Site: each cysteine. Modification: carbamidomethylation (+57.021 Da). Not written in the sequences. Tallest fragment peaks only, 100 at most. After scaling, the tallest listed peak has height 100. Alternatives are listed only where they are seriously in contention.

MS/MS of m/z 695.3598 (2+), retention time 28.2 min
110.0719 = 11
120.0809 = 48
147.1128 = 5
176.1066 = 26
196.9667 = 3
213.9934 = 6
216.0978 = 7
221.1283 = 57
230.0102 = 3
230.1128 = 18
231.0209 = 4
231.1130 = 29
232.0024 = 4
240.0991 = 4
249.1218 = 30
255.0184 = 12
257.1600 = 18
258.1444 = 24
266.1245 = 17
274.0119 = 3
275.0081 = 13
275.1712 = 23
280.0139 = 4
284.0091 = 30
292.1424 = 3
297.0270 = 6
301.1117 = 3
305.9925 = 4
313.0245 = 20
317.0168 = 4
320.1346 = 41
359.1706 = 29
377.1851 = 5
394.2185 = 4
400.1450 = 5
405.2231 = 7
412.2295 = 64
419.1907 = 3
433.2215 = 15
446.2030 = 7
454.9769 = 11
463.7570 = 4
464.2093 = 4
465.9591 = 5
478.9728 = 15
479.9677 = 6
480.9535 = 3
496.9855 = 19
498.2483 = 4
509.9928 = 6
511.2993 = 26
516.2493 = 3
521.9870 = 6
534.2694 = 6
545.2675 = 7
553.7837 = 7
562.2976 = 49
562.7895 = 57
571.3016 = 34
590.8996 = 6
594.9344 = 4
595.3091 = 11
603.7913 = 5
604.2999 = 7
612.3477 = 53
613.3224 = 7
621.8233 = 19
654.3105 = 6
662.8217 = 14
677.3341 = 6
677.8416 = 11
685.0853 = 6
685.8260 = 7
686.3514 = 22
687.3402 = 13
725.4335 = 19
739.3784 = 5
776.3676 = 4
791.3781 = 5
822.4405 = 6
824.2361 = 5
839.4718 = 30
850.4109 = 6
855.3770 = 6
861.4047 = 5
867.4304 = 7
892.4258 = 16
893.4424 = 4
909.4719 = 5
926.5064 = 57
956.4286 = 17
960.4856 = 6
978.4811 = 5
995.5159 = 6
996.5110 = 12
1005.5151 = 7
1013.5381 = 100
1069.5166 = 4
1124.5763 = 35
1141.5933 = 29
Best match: FTQSSNLTVHQK (firm)
Modified residues: none
Monoisotopic mass: 1388.7048 Da
Precursor error: +0.2 ppm
Share of listed intensity explained: 66%
Bonds covered: 11 of 11
Protein's organism: Homo sapiens
Order not fixed by the main ion series: none
Interpreted peaks:
- 110.0719: imm H
- 120.0809: imm F
- 147.1128: y1
- 216.0978: internal QS
- 221.1283: a2
- 230.1128: internal TQ
- 231.1130: b2-18
- 249.1218: b2
- 257.1600: y2-18
- 258.1444: y2-17
- 266.1245: internal HQ
- 275.1712: y2
- 359.1706: b3-18
- 377.1851: b3
- 394.2185: y3-18
- 412.2295: y3
- 446.2030: b4-18
- 463.7570: y8^2
- 464.2093: b4
- 511.2993: y4
- 562.2976: y10-18^2
- 562.7895: y10-17^2
- 571.3016: y10^2
- 612.3477: y5
- 621.8233: y11^2
- 686.3514: prec-18^2
- 725.4335: y6
- 822.4405: y7-17
- 839.4718: y7
- 861.4047: b8-18
- 909.4719: y8-17
- 926.5064: y8
- 960.4856: b9-18
- 978.4811: b9
- 995.5159: y9-18
- 996.5110: y9-17
- 1013.5381: y9
- 1124.5763: y10-17
- 1141.5933: y10

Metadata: The analysed material came from Homo sapiens. These are HCD spectra.